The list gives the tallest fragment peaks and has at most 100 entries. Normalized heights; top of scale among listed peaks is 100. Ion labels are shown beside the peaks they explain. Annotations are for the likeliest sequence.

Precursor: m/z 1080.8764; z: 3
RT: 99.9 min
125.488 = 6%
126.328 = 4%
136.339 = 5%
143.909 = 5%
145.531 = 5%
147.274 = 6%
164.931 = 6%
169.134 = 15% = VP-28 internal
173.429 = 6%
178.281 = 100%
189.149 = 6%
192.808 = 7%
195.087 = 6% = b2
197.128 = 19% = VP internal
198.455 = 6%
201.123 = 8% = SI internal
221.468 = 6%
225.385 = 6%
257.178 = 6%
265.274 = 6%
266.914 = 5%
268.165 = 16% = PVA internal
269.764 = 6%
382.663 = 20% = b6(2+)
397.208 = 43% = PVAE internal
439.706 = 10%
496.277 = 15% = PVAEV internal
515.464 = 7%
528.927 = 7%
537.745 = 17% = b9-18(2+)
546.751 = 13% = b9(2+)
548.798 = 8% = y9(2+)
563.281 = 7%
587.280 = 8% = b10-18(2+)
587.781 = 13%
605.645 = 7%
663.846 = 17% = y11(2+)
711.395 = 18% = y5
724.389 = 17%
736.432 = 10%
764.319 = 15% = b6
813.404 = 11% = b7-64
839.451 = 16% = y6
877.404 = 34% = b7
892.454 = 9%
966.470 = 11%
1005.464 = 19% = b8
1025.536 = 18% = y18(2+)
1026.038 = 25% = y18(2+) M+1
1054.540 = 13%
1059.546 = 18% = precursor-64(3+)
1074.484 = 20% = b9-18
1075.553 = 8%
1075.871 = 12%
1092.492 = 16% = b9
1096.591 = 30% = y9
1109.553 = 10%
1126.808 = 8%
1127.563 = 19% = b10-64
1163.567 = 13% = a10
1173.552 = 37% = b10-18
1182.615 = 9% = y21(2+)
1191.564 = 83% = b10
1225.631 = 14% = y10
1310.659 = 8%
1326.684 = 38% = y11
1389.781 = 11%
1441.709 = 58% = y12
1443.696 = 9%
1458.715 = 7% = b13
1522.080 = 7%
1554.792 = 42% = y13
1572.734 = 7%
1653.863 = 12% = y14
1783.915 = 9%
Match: HGFM[Oxidation]QFIQSVPVAEVLDTEGSIQNFFRK
Match confidence: confident
Elemental formula: C147H222N38O43S | Calculated monoisotopic mass: 3239.6074 Da | Bonds covered: 15 of 27 | Protein: Phosphatidylinositol 3-kinase catalytic subunit type 3 (PIK3C3, Q8NEB9) | Position in protein: 679-706 | Precursor neutral mass: 3239.607 Da | Order not fixed by the main ion series: H1-G2, F3-F6, P11-A13, G20-I22, N24-K28

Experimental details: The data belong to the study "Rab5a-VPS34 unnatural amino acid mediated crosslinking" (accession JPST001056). The sample originates from Homo sapiens. The study maps where GTP-bound Rab5a binds the human VPS34 lipid kinase complex II, using a Rab5a mutant carrying the crosslinking unnatural amino acid BrCO6K at position 84. Purified VPS34 alone or complex II was incubated with Rab5a-GTP-BrCO6K. The crosslinked gel band near 126 kDa from each reaction was analysed by LC-MS/MS to identify crosslinked residues. Sample conditions: material: SDS-PAGE gel band of crosslinked product (~126 kDa); treatment: crosslinking with Rab5a(Q79L)-GTP carrying BrCO6K at position 84; crosslinking partner: VPS34 complex II. Cleaved with trypsin. The instrument in this experiment was Orbitrap Fusion Lumos.